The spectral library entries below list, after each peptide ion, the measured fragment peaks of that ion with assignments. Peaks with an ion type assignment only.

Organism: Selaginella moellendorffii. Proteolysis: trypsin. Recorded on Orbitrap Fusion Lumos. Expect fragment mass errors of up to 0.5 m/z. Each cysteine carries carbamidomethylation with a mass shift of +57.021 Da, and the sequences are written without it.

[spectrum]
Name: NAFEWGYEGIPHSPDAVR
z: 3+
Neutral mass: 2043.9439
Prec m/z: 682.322
m/z (Th)	Height	ion
333.26	0.068	b3
439.83	0.113	y8(2+)
462.36	0.055	b4
496.63	0.045	y9(2+)
525.08	0.068	y10(2+)
589.28	0.093	y11(2+)
620.80	0.142	y16(3+)
644.53	0.076	y6
648.48	0.110	b5
649.42	0.049	b5 isotope
671.01	0.210	y12(2+)
699.73	0.351	y13(2+)
792.72	0.646	y14(2+)
848.22	0.096	y15-18(2+)
857.28	0.556	y15(2+)
878.70	0.088	y8
930.87	1.000	y16(2+)
979.60	0.043	b8-18
1167.80	0.039	b10
How sure: almost certain